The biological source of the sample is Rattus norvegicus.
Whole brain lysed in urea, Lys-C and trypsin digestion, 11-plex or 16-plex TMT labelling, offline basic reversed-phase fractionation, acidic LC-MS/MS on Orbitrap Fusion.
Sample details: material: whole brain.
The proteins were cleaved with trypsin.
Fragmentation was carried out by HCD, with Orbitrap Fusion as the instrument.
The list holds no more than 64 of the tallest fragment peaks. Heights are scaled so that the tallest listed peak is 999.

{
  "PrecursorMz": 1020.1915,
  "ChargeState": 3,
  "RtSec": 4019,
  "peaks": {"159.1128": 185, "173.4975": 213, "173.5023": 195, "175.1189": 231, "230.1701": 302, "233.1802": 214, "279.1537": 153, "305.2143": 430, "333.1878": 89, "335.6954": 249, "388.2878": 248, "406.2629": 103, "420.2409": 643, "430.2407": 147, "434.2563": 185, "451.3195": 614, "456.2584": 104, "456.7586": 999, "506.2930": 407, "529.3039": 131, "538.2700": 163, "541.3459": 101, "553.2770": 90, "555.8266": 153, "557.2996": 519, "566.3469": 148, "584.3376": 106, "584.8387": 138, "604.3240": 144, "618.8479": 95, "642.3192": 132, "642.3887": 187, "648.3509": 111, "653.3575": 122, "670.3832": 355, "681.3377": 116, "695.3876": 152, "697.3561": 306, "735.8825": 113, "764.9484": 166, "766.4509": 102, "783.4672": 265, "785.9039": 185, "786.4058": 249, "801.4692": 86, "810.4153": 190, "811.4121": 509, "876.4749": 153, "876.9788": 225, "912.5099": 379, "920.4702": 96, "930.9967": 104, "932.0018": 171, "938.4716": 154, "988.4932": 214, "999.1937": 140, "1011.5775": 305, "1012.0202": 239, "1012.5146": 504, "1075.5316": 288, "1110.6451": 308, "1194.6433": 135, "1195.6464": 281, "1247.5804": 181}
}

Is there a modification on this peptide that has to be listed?
Yes: a TMTpro tag on the N-terminus, oxidation on M11 and a TMTpro tag on K22.

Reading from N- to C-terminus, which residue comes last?
Lysine, symbol K.

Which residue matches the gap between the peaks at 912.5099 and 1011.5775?
A residue mass of 99.0684, that of valine (V), matches the observed gap of 99.0676.

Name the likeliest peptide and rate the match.
[+304.2071]-DHIIEVVGSSM[+15.9949]PLIGDHQDEDK[+304.2071]
Conf.: 0.99

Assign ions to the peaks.
456.76 = b5^2+, 420.24 = b1, 451.32 = y1, 557.30 = b2, 305.21 = cleaved tag, 506.29 = b6^2+, 912.51 = b5, 670.38 = b3, 1110.65 = b7, 1011.58 = b6, 1075.53 = y6, 783.47 = b4, 335.70 = b3^2+, 786.41 = y11^2+ isotope, 810.42 = y4, 642.39 = a3, 785.90 = y11^2+, 1247.58 = y8, 538.27 = y6^2+, 938.47 = y5, 279.15 = b2^2+, 555.83 = b7^2+, 695.39 = y3, 566.35 = y2, 584.84 = b8^2+ isotope, 529.30 = a2, 735.88 = b11-18^2+, 584.34 = b8^2+, 920.47 = y5-18, 618.85 = b9-18^2+

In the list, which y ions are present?
y1, y2, y3, y4, y5, y6, y8 and y11.

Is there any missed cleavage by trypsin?
It has none.

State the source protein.
Synapsin-1 (Syn1, P09951), residues 382 to 403.

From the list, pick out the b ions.
b1, b2, b3, b4, b5, b6, b7 and b8.